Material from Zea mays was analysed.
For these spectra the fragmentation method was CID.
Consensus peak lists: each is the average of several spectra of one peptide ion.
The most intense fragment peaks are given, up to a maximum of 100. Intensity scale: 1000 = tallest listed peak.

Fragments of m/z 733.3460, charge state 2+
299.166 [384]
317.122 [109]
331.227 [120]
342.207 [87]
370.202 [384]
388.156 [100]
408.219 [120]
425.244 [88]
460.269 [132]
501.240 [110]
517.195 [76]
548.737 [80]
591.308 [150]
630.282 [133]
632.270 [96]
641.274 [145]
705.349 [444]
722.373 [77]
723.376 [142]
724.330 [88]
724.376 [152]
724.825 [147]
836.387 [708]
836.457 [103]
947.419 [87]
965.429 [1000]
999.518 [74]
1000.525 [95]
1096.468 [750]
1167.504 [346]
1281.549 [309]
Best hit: AINAMEMNMEALK
Match probability: 0.99
Lower-ranked matches: none in contention
Modifications: none | Bond coverage: 9 of 12
Peaks accounted for: 965.429 y8+, 1096.468 y9+, 836.387 y7+, 705.349 y6+, 370.202 b4+, 299.166 b3+, 1167.504 y10+, 1281.549 y11+, 591.308 y5+, 724.825 prec-NH3++, 641.274 y11++, 630.282 b6+, 460.269 y4+, 331.227 y3+, 501.240 b5+, 317.122 int. NAM, 632.270 y11-H2O++, 724.330 prec-H2O++, 342.207 a4+, 947.419 y8-H2O+, 548.737 y9++